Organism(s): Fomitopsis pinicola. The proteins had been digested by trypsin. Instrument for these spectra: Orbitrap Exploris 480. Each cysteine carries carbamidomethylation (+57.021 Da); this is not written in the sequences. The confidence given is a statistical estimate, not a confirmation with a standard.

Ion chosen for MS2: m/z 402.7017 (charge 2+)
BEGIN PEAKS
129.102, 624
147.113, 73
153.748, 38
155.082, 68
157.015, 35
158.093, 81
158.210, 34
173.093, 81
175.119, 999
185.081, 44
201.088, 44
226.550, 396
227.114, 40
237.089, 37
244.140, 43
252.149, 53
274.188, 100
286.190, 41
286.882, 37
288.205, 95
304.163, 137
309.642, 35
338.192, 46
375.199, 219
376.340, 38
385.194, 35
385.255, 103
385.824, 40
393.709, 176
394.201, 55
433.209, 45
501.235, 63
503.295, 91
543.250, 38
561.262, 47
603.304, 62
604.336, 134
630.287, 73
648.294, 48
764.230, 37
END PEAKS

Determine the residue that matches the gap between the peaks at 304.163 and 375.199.
A difference of 71.036 is observed; it matches alanine (A), residue mass 71.037.

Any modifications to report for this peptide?
The answer is no.

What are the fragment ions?
y1+ +R (175.119); y2+ +E (304.163); y3+ +A (375.199); y5+ +DA (561.262); y6+ +S (648.294); b2+ +RS (244.140); b6+ (630.287); y1-NH3+ (158.093); y5-H2O+ (543.250); b2-NH3+ (227.114)

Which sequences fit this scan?
#1 RSDAAER - 0.95

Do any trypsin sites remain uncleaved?
The missed-cleavage count is 1, with no cut after R1.

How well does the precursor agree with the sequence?
By calculation the m/z is 402.7016, which means an error of +0.3 ppm.

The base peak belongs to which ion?
The signal at m/z 175.119 is annotated y1+: the last residue (R), charge 1+.

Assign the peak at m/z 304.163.
Peak at m/z 304.163, assigned y2+: the last 2 residues (ER), charge 1+.